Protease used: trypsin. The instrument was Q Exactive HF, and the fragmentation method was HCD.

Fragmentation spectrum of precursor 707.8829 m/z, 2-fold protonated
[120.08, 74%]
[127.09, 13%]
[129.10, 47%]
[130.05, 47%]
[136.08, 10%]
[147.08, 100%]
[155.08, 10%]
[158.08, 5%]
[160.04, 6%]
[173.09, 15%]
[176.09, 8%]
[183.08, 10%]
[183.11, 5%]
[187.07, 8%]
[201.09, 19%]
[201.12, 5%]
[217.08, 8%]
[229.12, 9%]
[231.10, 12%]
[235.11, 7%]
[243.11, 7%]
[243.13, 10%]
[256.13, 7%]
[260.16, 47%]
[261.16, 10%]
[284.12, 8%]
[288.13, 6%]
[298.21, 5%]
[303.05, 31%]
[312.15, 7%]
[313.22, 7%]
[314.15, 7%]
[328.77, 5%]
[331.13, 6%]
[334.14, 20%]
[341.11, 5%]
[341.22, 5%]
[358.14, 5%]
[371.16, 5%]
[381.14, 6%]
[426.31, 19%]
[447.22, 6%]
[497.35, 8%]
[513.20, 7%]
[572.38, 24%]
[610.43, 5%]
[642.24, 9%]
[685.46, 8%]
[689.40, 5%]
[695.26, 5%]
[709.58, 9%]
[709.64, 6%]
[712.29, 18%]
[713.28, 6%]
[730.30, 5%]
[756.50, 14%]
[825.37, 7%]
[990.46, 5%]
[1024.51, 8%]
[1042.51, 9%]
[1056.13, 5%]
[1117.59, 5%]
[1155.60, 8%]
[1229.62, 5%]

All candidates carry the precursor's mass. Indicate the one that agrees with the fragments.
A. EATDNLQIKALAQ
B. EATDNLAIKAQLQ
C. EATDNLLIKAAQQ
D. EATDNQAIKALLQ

EATDNQAIKALLQ, labeled D. The number of matched b and y ions is 2 for A, 4 for B, 2 for C and 9 for D.

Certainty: firm
Peaks accounted for:
y1-NH3	130.05
y1	147.08
a2	173.09
b2-H2O	183.08
b2	201.09
int(TD)	217.08
int(NQ)	243.11
y2-NH3	243.13
y2	260.16
b3-H2O	284.12
int(ALL)	298.21
int(AIK)	313.22
int(NQA)	314.15
int(DNQ)	358.14
int(IKAL)	426.31
b5-H2O	513.20
y5	572.38
b6-NH3	642.24
y6	685.46
b7-H2O	712.29
b7-NH3	713.28
b7	730.30
y7	756.50
b8-H2O	825.37
b10-H2O	1024.51
b10	1042.51
b11	1155.60